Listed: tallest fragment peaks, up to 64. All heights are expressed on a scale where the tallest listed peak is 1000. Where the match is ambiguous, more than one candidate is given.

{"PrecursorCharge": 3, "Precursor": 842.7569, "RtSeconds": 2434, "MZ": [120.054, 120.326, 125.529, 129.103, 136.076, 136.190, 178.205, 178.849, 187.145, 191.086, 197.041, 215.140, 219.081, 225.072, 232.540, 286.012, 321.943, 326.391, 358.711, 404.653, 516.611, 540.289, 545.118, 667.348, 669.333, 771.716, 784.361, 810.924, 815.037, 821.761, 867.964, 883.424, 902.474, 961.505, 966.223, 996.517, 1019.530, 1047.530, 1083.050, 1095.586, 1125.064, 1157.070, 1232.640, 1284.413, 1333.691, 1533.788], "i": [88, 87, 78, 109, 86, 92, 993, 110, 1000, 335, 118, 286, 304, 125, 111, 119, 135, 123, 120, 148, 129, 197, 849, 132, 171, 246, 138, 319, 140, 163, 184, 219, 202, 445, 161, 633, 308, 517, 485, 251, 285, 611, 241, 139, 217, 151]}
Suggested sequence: TLM(ox)AGDSTLSTVTHVIVDEVHER - 0.99
Elemental formula: C106H176N30O39S; Calculated mass: 2525.2432 Da; Precursor error: +2.3 ppm; Share of listed intensity explained: 49%; Bonds covered: 13 of 22; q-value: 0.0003; Precursor neutral mass: 2525.249 Da; Residues whose order the peaks leave open: T1-L2, G5-D6, S7-L9, S10-V12, V20-R23
Peak assignments: y4 (540.289); y5 (669.333); y6 (784.361); y7 (883.424); y8 (996.517); y9 (1095.586); y10 (1232.640); y11 (1333.691); y11^2 (667.348); y14^2 (810.924); y17^2 (961.505); y19^2 (1047.530); y20^2 (1083.050); b2 (215.140); a2 (187.145); internal-M(ox)A-CO (191.086); internal-M(ox)A (219.081)

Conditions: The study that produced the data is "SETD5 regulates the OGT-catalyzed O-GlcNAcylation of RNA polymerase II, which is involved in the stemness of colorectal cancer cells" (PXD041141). Sample source (organism): Homo sapiens. Sample conditions: material: cells; genotype: overexpression of Flag-tagged SETD5 and OGT; treatment: Thiamet-G (OGA inhibitor); extract: anti-FLAG immunoprecipitation, SETD5 gel band in-gel tryptic digest. Protease for the digest: trypsin. Mass spectrometer Orbitrap Fusion Lumos, fragmentation HCD.